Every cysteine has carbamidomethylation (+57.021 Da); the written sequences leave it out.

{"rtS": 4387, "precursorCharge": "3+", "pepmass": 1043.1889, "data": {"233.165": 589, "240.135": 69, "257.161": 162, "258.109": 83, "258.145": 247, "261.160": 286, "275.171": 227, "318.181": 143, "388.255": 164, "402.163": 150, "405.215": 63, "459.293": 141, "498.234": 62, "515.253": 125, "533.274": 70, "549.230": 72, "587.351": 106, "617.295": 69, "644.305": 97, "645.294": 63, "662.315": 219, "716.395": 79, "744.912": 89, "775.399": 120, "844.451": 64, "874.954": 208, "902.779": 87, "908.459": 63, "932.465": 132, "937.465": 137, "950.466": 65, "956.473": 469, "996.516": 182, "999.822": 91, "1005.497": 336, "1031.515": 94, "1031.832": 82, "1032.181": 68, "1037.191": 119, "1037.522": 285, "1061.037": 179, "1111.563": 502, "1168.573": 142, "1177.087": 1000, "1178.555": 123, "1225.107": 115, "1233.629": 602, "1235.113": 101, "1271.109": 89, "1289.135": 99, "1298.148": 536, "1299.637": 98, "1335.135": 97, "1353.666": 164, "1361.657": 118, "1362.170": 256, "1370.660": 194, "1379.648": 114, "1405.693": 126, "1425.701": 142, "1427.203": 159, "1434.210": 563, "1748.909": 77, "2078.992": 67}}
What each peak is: 275.171 -> y2, 388.255 -> y3, 459.293 -> y4, 587.351 -> y5, 716.395 -> y6, 844.451 -> y7, 744.912 -> y12(2+), 1748.909 -> y14, 874.954 -> y14(2+), 932.465 -> y15(2+), 996.516 -> y16(2+), 1061.037 -> y17(2+), 1111.563 -> y18(2+), 1177.087 -> y19(2+), 1233.629 -> y20(2+), 1298.148 -> y21(2+), 1362.170 -> y22(2+), 1405.693 -> y23(2+), 937.465 -> y23(3+), 1434.210 -> y24(2+), 956.473 -> y24(3+), 1005.497 -> y25(3+), 261.160 -> b2, 318.181 -> b3, 405.215 -> b4, 533.274 -> b5, 662.315 -> b6, 775.399 -> b7, 1379.648 -> b12, 1271.109 -> b21(2+), 1335.135 -> b22(2+), 1370.660 -> b23(2+), 1427.203 -> b24(2+), 257.161 -> y2-18, 258.145 -> y2-17, 1168.573 -> y19-17(2+), 1225.107 -> y20-17(2+), 1289.135 -> y21-18(2+), 1353.666 -> y22-17(2+), 1425.701 -> y24-17(2+), 644.305 -> b6-18, 645.294 -> b6-17, 1361.657 -> b12-18, 233.165 -> a2, 1037.191 -> prec-18(3+), 1037.522 -> prec-17(3+), 258.109 -> internal QE, 402.163 -> internal GSQE
Leading candidate: LFGSQEIMTEKDMELFRDIQEQALQK
Probability correct: 99%
Also possible: none
Elemental formula: C136H219N35O45S2; Calculated mass: 3126.5366 Da; Error: +2.7 ppm; Share of listed intensity explained: 89%; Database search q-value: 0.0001; Protein: Histone acetyltransferase KAT6A (KAT6A, Q92794); Organism: Homo sapiens

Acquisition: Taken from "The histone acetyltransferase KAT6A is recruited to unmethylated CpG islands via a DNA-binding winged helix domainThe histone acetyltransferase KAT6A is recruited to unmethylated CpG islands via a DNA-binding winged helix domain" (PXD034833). The analysed material came from Homo sapiens. Sample conditions: strain: HEK293; material: cells; extract: FLAG immunoprecipitation. The digesting enzyme was trypsin. Instrument and fragmentation method: Q Exactive HF, HCD.